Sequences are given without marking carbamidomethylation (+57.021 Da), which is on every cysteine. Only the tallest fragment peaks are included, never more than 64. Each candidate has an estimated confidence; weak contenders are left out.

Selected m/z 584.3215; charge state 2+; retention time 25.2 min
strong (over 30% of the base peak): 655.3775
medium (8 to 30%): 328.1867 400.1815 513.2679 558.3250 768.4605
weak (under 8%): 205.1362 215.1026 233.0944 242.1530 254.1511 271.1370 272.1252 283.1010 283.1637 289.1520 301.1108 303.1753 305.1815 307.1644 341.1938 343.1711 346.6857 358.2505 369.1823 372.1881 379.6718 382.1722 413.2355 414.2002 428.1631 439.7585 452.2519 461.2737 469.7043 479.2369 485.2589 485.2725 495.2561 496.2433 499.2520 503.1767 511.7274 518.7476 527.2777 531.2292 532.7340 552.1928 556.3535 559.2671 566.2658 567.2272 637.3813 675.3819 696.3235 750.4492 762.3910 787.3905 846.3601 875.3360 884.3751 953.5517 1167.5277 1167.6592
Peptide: VDGQLPPGVTGK, 0.99
Modified residues: none
Chemical formula: C51H86N14O17
Mass error: -0.9 ppm
Intensity explained: 63%
Backbone bonds with an ion: 7 of 11
Protein: 3-isopropylmalate dehydratase large subunit (leuC, B8GY66)
Residues: 173-184
Protein's organism: Caulobacter vibrioides
Stretches of unproven order: V1-D2, G8-V9, T10-K12
Matched peaks:
- 215.1026: b2
- 254.1511: int. PGV
- 272.1252: b3
- 305.1815: y3
- 372.1881: a4
- 382.1722: b4-H2O
- 400.1815: b4
- 414.2002: int. DGQL
- 439.7585: y9-H2O²⁺
- 452.2519: int. PPGVT
- 461.2737: y5
- 485.2725: a5
- 495.2561: b5-H2O
- 496.2433: b5-NH3
- 513.2679: b5
- 558.3250: y6
- 655.3775: y7
- 750.4492: y8-H2O
- 768.4605: y8
- 953.5517: y10

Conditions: Sample species: Caulobacter vibrioides NA1000. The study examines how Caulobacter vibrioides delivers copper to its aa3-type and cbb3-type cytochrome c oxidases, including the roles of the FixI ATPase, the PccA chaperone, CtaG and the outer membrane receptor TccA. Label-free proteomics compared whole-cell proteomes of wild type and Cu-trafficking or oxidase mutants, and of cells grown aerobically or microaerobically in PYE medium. Digested with trypsin. Data were collected on timsTOF Pro.